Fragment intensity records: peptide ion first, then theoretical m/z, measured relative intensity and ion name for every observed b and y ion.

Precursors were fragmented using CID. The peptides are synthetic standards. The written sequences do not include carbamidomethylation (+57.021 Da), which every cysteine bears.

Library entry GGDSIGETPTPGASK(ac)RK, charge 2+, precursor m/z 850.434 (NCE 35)
303.214 1.00% [y2+],
317.109 4.00% [b4+],
430.193 5.00% [b5+],
443.759 3.00% [y8++],
473.319 2.00% [y3+],
487.215 2.00% [b6+],
492.285 5.00% [y9++],
542.809 14.00% [y10++],
560.352 8.00% [y4+],
607.330 4.00% [y11++],
616.257 7.00% [b7+],
631.389 5.00% [y5+],
635.841 23.00% [y12++],
688.410 6.00% [y6+],
692.383 12.00% [y13++],
699.331 20.00% [b15++],
717.305 8.00% [b8+],
735.899 95.02% [y14++],
777.381 20.00% [b16++],
785.463 75.98% [y7+],
793.413 9.00% [y15++],
814.358 14.00% [b9+],
821.923 3.00% [y16++],
886.510 11.00% [y8+],
915.405 10.00% [b10+],
983.563 100.00% [y9+],
1012.458 1.00% [b11+],
1069.480 1.00% [b12+],
1084.611 58.01% [y10+],
1140.517 5.00% [b13+],
1213.654 8.00% [y11+],
1227.549 4.00% [b14+],
1270.675 27.00% [y12+],
1383.759 3.00% [y13+],
1553.755 3.00% [b16+]

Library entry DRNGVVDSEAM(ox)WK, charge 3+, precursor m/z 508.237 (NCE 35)
147.113 2.53% [y1+],
240.617 2.53% [y3++],
271.638 13.93% [b5++],
272.135 7.59% [b2+],
276.136 5.06% [y4++],
321.172 30.37% [b6++],
333.192 26.59% [y2+],
340.657 3.80% [y5++],
378.685 37.96% [b7++],
384.173 31.64% [y6++],
386.178 3.80% [b3+],
422.201 36.72% [b8++],
441.687 67.09% [y7++],
443.200 8.86% [b4+],
480.228 63.28% [y3+],
486.723 86.08% [b9++],
491.221 69.63% [y8++],
522.241 21.52% [b10++],
540.755 2.53% [y9++],
542.268 83.54% [b5+],
551.265 100.00% [y4+],
569.266 2.53% [y10++],
595.759 26.59% [b11++],
626.287 5.06% [y11++],
641.337 63.28% [b6+],
680.307 39.23% [y5+],
688.799 16.46% [b12++],
704.338 8.86% [y12++],
756.363 20.25% [b7+],
767.339 24.05% [y6+],
843.396 2.53% [b8+],
882.366 37.96% [y7+],
981.435 5.06% [y8+]

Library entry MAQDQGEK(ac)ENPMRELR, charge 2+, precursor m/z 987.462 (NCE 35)
288.203 4.00% [y2+],
417.246 2.00% [y3+],
446.170 1.00% [b4+],
574.229 2.00% [b5+],
607.819 9.00% [y9++],
672.340 2.00% [y10++],
701.292 5.00% [b12++],
704.387 1.00% [y5+],
760.293 3.00% [b7+],
764.880 100.00% [y12++],
801.440 7.00% [y6+],
822.394 7.00% [y13++],
843.864 1.00% [b14++],
886.423 3.00% [y14++],
900.406 2.00% [b15++],
915.483 15.00% [y7+],
921.942 1.00% [y15++],
930.399 2.00% [b8+],
1059.441 3.00% [b9+],
1173.484 2.00% [b10+],
1214.631 6.00% [y9+],
1557.678 2.00% [b13+],
1686.721 12.00% [b14+],
1771.839 2.00% [y14+],
1799.805 4.00% [b15+]

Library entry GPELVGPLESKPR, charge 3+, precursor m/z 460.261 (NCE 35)
155.081 3.00% [b2+],
244.153 2.00% [y4++],
284.124 9.00% [b3+],
365.216 2.00% [y6++],
397.208 10.00% [b4+],
400.267 7.00% [y3+],
413.743 8.00% [y7++],
442.253 100.00% [y8++],
491.788 77.00% [y9++],
496.277 16.00% [b5+],
548.330 34.01% [y10++],
553.298 2.00% [b6+],
612.851 27.00% [y11++]

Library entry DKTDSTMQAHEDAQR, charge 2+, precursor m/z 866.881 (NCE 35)
303.178 2.00% [y2+],
345.177 5.00% [b3+],
374.215 45.00% [y3+],
460.204 16.00% [b4+],
489.242 25.00% [y4+],
543.243 1.00% [y9++],
547.236 3.00% [b5+],
593.767 1.00% [y10++],
618.284 28.00% [y5+],
637.283 15.00% [y11++],
648.284 4.00% [b6+],
694.797 11.00% [y12++],
745.320 42.99% [y13++],
755.343 60.99% [y6+],
779.324 9.00% [b7+],
809.368 100.00% [y14++],
826.380 52.00% [y7+],
907.383 10.00% [b8+],
954.439 31.01% [y8+],
978.420 16.00% [b9+],
1085.479 25.00% [y9+],
1115.479 18.99% [b10+],
1186.527 16.00% [y10+],
1244.521 18.01% [b11+],
1273.559 37.01% [y11+],
1359.548 29.00% [b12+],
1388.586 11.00% [y12+],
1430.585 3.00% [b13+],
1489.634 4.00% [y13+],
1558.644 6.00% [b14+]

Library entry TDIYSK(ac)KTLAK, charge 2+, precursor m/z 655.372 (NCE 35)
217.082 2.00% [b2+],
218.150 3.00% [y2+],
330.166 8.00% [b3+],
331.234 3.00% [y3+],
409.261 3.00% [y7++],
432.282 12.00% [y4+],
490.792 20.00% [y8++],
493.229 2.00% [b4+],
547.334 100.00% [y9++],
560.377 10.00% [y5+],
580.261 1.00% [b5+],
582.319 1.00% [b10++],
604.848 8.00% [y10++],
730.482 9.00% [y6+],
750.367 4.00% [b6+],
817.514 38.99% [y7+],
878.462 2.00% [b7+],
979.509 5.00% [b8+],
980.578 35.01% [y8+],
1092.594 6.00% [b9+],
1093.662 6.00% [y9+],
1163.631 9.00% [b10+]